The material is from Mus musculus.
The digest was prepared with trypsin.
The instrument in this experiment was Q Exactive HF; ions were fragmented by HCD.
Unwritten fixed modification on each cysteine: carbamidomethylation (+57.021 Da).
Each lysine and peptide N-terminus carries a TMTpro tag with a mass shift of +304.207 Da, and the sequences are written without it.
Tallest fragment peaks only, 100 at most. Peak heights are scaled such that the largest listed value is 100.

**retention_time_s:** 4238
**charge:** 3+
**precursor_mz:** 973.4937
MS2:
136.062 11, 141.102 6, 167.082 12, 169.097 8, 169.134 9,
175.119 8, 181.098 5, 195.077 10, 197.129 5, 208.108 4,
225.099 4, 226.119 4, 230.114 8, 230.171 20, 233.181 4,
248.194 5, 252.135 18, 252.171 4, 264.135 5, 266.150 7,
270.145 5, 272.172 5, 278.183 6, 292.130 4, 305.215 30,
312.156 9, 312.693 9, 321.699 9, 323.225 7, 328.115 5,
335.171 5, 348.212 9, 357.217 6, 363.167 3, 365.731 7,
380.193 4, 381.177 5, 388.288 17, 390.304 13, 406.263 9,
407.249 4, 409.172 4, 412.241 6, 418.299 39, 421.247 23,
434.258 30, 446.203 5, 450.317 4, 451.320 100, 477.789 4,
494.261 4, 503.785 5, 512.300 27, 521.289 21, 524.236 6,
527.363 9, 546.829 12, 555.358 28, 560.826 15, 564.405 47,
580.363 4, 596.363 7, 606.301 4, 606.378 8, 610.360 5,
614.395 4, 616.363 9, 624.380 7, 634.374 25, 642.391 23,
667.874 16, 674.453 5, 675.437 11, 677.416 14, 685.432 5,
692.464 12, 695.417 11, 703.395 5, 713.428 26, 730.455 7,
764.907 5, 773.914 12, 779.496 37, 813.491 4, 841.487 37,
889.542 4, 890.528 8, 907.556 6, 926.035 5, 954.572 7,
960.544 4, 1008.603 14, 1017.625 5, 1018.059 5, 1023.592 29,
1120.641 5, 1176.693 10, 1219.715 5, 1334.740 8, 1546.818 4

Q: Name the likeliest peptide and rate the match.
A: LHSAQLS[Phospho]PVDET[Phospho]PATQSQLK
Posterior probability: 0.99
Lower-ranked matches: n/a

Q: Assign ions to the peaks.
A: y1 (451.320) | y2 (564.405) | b1 (418.299) | y4 (779.496) | b5 (841.487) | tag ion (305.215) | b7-H3PO4 (1023.592) | b2 (555.358) | b7-H3PO4^2 (512.300) | b4 (713.428) | b5^2 (421.247) | b3 (642.391) | internal-PAT-H2O (252.135) | b10-H3PO4^2 (667.874) | b8-H3PO4^2 (560.826) | y6 (1008.603) | a1 (390.304) | y3 (692.464) | b4-H2O (695.417) | y3-NH3 (675.437) | y8 (1176.693) | b3^2 (321.699) | b4-H2O^2 (348.212) | internal-PVD (312.156) | internal-PV-CO (169.134) | b3-H2O^2 (312.693) | a2 (527.363) | b10-H3PO4 (1334.740) | y5-NH3 (890.528) | internal-PA (169.097) | internal-TQ (230.114) | b3-H2O (624.380) | b6 (954.572) | b2^2 (278.183) | y5 (907.556) | internal-PA-CO (141.102) | b4^2 (357.217) | b5-H2O^2 (412.241) | b9-H3PO4 (1219.715) | y3-H2O (674.453) | b9-H3PO4^2 (610.360) | a4 (685.432) | internal-PV (197.129) | internal-PAT (270.145) | b8-H3PO4 (1120.641) | b6^2 (477.789) | a5 (813.491) | a3 (614.395) | y5-H2O (889.542) | internal-HS (225.099)